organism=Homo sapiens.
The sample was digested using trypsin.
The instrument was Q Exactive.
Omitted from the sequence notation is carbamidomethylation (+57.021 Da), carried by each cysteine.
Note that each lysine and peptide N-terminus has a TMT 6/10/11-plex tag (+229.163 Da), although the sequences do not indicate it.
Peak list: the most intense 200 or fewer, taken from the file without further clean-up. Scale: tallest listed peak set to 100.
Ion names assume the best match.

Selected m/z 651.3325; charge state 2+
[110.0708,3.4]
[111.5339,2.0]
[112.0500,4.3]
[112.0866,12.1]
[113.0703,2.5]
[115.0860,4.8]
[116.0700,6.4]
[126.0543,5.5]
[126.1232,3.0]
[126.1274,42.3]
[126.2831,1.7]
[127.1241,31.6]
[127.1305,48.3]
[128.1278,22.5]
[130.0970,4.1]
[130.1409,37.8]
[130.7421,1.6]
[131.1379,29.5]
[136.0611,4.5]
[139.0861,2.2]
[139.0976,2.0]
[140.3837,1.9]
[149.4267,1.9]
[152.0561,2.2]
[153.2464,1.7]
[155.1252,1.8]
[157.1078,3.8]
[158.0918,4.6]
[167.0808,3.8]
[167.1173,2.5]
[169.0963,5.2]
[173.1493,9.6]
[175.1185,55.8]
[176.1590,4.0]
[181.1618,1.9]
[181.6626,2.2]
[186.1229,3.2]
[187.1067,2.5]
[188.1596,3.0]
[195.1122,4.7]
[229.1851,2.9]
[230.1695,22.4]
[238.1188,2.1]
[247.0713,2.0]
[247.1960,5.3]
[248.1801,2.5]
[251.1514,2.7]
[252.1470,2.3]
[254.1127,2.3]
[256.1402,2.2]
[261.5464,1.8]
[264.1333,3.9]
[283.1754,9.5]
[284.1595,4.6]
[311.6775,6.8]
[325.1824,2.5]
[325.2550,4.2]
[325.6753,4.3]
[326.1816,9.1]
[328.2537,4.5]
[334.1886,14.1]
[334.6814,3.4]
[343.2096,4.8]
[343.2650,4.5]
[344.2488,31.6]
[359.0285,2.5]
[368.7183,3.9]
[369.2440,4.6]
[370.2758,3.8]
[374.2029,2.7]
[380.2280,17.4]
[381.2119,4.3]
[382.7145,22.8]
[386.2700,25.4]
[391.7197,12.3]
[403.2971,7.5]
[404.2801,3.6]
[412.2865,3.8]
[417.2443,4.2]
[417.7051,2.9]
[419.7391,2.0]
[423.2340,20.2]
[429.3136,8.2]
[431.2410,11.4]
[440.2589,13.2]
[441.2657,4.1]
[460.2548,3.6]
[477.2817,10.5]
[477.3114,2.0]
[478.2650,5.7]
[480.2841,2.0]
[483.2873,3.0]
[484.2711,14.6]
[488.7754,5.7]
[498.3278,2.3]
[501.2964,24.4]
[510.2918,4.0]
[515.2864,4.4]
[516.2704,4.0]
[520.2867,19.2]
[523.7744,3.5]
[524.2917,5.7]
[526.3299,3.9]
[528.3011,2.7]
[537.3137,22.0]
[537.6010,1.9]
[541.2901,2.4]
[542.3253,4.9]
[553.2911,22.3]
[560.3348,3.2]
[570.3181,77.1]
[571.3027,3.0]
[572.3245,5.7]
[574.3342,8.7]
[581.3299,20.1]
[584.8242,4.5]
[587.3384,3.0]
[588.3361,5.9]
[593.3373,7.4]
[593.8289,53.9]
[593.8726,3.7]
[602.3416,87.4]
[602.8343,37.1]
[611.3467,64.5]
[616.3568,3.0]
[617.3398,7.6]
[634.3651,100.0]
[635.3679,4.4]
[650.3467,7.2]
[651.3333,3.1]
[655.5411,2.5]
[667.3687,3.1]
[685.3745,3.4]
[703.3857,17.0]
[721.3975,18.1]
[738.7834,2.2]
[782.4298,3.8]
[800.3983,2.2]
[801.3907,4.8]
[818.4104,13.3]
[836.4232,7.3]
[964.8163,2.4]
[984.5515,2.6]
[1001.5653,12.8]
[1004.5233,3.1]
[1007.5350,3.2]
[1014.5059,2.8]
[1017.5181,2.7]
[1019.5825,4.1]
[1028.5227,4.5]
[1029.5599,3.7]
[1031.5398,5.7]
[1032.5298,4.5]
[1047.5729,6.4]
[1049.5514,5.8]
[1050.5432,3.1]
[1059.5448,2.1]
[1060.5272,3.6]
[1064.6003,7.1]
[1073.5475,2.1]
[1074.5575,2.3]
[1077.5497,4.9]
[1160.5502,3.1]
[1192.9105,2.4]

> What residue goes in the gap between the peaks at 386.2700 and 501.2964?
For a gap of 115.0264, the match is aspartate (D), with residue mass 115.0269.

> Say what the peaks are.
175.1185 -> y1+ | 343.2096 -> y3+ | 440.2589 -> y4+ | 537.3137 -> y5+ | 634.3651 -> y6+ | 386.2700 -> b1+ | 501.2964 -> b2+ | 157.1078 -> y1-H2O+ | 158.0918 -> y1-NH3+ | 326.1816 -> y3-NH3+ | 423.2340 -> y4-NH3+ | 520.2867 -> y5-NH3+ | 617.3398 -> y6-NH3+ | 703.3857 -> y7-H3PO4+ | 818.4104 -> y8-H3PO4+ | 483.2873 -> b2-H2O+ | 484.2711 -> b2-NH3+ | 570.3181 -> b3-H3PO4+ | 667.3687 -> b4-H3PO4+ | 334.1886 -> b4-H3PO4++ | 382.7145 -> b5-H3PO4++ | 431.2410 -> b6-H3PO4++ | 1029.5599 -> b8-H3PO4+ | 515.2864 -> b8-H3PO4++ | 602.3416 -> p-H3PO4++ | 651.3333 -> p++ | 167.1173 -> int(PP-CO) | 169.0963 -> int(PA) | 195.1122 -> int(PP) | 460.2548 -> int(PPPPA) | 112.0866 -> imm(R-NH3) | 230.1695 -> tag ion | 126.1232 -> tag reporter | 126.1274 -> tag reporter | 127.1241 -> tag reporter | 127.1305 -> tag reporter | 128.1278 -> tag reporter | 130.1409 -> tag reporter | 131.1379 -> tag reporter | 441.2657 -> y4+ M+1 | 635.3679 -> y6+ M+1

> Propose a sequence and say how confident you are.
RDS(ph)PPPPAR
Probability correct: 99%
Not ruled out: none

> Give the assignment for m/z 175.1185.
The peak at m/z 175.1185 comes from y1+, that is, the last residue (R), charge 1+.

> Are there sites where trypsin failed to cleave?
The count is 1, after R1.

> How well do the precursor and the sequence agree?
We calculate m/z 651.3319, so the error is +1.0 ppm.